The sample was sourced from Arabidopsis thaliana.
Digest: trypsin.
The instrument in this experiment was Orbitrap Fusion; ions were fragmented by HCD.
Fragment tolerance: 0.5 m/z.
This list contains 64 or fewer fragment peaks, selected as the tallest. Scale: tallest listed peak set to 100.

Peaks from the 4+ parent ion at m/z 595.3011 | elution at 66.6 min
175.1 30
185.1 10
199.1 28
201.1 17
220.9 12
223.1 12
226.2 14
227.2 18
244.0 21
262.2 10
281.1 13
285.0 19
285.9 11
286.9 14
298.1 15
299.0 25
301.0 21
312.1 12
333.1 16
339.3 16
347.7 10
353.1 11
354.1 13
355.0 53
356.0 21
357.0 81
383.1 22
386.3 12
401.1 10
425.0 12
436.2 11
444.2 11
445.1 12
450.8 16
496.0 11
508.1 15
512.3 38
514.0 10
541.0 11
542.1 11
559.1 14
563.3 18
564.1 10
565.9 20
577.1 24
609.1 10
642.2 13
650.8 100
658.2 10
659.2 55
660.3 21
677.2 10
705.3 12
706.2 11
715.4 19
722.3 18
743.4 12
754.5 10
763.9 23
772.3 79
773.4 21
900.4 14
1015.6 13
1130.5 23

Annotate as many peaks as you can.
m/z 175.1: y(1) +R
m/z 312.1: y(2) +H
m/z 383.1: y(3) +A
m/z 512.3: y(4) +E
m/z 659.2: y(5) +F
m/z 772.3: y(6) +L
m/z 900.4: y(7) +K
m/z 450.8: y(7)(2+)
m/z 1015.6: y(8) +D
m/z 1130.5: y(9) +D
m/z 565.9: y(9)(2+)
m/z 650.8: y(11)(2+) +GL
m/z 715.4: y(12)(2+) +E
m/z 227.2: b(2) +LL
m/z 298.1: b(3) +A
m/z 722.3: b(6) +M[Oxidation]NY
m/z 705.3: b(6)-NH3
m/z 199.1: a(2)
m/z 660.3: y(5) isotope
m/z 773.4: y(6) isotope

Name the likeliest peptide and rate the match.
LLAM[Oxidation]NYINEGLDDKLFEAHR
Chance of being right: 99%

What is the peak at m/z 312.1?
The peak at m/z 312.1 belongs to y(2), i.e. the last 2 residues (HR), charge 1+.